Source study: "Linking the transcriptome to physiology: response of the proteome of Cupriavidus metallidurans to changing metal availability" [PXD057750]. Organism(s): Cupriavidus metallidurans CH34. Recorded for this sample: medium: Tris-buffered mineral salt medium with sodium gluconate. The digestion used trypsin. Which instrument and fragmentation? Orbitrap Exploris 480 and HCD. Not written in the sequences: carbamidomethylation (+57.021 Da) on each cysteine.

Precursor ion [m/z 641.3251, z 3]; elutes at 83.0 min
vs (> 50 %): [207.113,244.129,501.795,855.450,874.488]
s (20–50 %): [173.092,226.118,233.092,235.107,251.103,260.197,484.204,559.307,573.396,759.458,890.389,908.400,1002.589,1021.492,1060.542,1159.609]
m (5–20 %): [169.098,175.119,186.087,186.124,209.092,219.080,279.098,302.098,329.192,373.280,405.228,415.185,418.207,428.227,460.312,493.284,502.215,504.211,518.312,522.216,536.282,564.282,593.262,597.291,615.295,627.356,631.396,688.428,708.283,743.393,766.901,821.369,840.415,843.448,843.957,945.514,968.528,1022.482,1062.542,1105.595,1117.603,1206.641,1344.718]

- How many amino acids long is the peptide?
  It has 18 residues.

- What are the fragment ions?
  m/z 855.450: y(8)
m/z 244.129: b(3)
m/z 226.118: b(3)-H2O
m/z 173.092: b(2)
m/z 175.119: y(1)
m/z 968.528: y(9)
m/z 428.227: y(8)++
m/z 627.356: y(6)
m/z 329.192: y(3)
m/z 1105.595: y(10)
m/z 1206.641: y(11)

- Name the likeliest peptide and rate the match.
    TAAM[Oxidation]PDITHIPMGQIPGR (prob. 99%)

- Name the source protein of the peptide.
  Rhodanese-related sulfurtransferase (pspE2, Q1LJU3), residues 34 to 51.

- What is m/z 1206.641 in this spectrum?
  For m/z 1206.641, the assignment is y(11): the last 11 residues (THIPMGQIPGR), charge 1+.

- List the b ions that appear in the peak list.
  b2 and b3.